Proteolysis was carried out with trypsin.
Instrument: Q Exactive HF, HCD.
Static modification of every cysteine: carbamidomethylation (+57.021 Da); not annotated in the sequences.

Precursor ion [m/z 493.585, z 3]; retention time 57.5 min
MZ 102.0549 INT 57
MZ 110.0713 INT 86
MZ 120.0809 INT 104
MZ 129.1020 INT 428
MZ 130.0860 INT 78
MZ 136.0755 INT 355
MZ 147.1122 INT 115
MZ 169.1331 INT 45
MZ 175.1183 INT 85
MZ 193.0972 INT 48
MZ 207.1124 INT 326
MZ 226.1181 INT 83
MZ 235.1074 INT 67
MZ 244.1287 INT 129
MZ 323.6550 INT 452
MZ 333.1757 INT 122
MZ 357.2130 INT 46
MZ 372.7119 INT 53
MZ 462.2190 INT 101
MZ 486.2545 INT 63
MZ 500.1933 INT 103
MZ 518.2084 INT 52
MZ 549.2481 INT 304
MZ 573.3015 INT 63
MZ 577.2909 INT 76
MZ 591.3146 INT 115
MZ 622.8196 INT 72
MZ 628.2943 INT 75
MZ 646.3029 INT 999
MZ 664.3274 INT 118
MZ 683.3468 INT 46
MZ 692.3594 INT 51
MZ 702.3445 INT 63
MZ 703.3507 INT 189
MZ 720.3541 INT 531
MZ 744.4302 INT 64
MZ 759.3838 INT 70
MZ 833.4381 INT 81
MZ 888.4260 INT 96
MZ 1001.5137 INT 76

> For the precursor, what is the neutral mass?
1477.733 Da [(m/z − 1.00728) × 3].

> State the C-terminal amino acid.
Lysine (K)

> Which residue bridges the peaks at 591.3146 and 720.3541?
The gap is 129.0395, which matches glutamate (E), residue mass 129.0426.

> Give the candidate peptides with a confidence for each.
{"AYDKIEIPSEGEK": "99%"}

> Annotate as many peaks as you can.
* 147.11 = y1
* 333.18 = y3
* 462.22 = y4
* 549.25 = y5
* 646.30 = y6
* 323.66 = y6^2
* 759.38 = y7
* 888.43 = y8
* 1001.51 = y9
* 622.82 = y11^2
* 235.11 = b2
* 591.31 = b5
* 720.35 = b6
* 833.44 = b7
* 129.10 = y1-18
* 130.09 = y1-17
* 628.29 = y6-18
* 573.30 = b5-18
* 702.34 = b6-18
* 207.11 = a2
* 692.36 = a6
* 244.13 = int DK
* 357.21 = int DKI
* 486.25 = int DKIE
* 102.05 = immonium E
* 136.08 = immonium Y